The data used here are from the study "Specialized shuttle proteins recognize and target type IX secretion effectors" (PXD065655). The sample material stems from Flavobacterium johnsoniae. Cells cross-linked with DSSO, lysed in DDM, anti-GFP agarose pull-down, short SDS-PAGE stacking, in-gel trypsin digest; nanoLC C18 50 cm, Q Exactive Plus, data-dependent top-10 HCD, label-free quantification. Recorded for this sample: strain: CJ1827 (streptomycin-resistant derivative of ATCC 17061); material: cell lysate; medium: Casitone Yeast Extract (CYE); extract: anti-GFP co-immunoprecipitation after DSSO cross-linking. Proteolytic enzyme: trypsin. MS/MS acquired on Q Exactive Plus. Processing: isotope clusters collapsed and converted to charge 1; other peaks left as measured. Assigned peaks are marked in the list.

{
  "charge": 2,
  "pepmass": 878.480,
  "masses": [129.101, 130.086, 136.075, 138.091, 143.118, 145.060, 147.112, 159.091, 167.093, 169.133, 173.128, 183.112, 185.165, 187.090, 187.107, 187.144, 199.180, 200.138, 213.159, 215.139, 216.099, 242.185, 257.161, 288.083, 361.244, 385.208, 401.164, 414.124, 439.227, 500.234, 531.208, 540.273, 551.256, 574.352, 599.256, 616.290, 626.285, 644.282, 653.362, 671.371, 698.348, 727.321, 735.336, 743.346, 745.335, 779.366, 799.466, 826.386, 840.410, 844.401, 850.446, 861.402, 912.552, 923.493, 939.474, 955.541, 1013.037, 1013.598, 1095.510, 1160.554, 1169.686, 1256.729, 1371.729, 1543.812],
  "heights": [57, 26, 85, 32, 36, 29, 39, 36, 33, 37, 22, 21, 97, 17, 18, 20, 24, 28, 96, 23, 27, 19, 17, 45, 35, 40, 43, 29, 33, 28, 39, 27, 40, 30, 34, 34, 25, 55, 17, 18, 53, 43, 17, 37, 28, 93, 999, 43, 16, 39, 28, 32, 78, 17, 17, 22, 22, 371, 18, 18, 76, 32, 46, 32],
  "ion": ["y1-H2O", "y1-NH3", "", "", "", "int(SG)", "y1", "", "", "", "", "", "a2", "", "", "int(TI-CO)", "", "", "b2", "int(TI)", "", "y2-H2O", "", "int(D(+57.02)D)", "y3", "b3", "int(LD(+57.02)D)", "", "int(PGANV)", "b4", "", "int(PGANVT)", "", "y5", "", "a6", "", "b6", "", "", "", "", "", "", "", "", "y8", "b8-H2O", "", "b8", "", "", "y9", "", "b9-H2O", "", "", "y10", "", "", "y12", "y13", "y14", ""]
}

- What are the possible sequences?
  VLD(+57.02)DSGVTIPGANVTLK [85%]

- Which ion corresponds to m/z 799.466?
  m/z 799.466 is identified as y8, representing the last 8 residues (PGANVTLK), charge 1+.

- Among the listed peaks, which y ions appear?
  y1, y3, y5, y8, y9, y10, y12, y13 and y14.